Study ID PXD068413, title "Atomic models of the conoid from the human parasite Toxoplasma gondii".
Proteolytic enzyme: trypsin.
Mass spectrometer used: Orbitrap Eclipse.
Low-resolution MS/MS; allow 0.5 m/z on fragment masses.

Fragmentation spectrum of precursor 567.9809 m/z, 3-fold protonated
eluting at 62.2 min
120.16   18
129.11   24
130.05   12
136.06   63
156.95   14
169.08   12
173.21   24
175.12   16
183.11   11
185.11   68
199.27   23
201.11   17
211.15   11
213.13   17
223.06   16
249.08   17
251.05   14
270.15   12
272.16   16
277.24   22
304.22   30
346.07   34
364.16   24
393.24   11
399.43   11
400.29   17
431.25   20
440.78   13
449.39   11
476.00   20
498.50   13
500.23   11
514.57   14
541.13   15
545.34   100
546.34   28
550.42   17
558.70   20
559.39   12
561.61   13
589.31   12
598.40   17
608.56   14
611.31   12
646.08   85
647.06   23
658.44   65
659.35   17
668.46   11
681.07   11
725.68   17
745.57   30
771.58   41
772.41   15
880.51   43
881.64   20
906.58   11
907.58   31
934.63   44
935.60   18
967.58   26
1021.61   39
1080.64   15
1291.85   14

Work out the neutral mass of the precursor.
By the relation M = (m/z − 1.00728) × 3, M is 1700.921 Da.

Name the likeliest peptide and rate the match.
VLGAAPLLSPHGLGDER - high

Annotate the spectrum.
175.12 y1 | 185.11 a2 | 213.13 b2 | 270.15 b3 | 304.22 y2 | 431.25 y12^3+ | 440.78 y8^2+ | 541.13 y10^2+ | 589.31 y5 | 646.08 y12^2+ | 745.57 y15^2+ | 880.51 y8 | 881.64 y8 isotope | 967.58 y9 | 1080.64 y10

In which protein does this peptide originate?
Uncharacterized protein (TGME49_292975, A0A125YQR9), residues 807 to 823.